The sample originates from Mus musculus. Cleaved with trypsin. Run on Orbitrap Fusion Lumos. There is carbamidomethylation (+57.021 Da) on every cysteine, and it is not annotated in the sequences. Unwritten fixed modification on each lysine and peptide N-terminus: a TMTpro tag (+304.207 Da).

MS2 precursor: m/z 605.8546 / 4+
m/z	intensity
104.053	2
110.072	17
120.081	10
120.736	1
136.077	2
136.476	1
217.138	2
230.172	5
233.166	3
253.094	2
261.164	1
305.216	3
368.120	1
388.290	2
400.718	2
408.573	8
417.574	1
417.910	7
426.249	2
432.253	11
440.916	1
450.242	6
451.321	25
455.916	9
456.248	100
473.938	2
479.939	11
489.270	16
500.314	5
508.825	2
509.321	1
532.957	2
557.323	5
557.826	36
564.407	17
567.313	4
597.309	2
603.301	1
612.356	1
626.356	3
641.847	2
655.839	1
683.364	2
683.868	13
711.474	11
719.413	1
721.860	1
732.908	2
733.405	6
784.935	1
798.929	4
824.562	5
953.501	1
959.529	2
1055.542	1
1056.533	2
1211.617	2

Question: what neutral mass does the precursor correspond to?
Taking the proton mass 1.00728 off the m/z and then multiplying by 4 gives 2419.389 Da.

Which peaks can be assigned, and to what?
  451.321 y1+
  564.407 y2+
  711.474 y3+
  824.562 y4+
  567.313 b2+
  500.314 b3++
  557.826 b4++
  626.356 b5++
  417.910 b5+++
  683.868 b6++
  456.248 b6+++
  733.405 b7++
  489.270 b7+++
  798.929 b8++
  532.957 b8+++
  233.166 internal LF-CO
  253.094 internal DH
  261.164 internal LF
  368.120 internal DHD
  104.053 immonium M
  110.072 immonium H
  120.081 immonium F
  305.216 tag ion

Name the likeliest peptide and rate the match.
FDKDHDVMLFLK (very strong)

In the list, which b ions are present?
b2, b3, b4, b5, b6, b7 and b8.

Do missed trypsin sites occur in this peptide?
After K3; 1 in total.

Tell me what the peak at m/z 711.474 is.
m/z 711.474: y3+, the last 3 residues (FLK), charge 1+.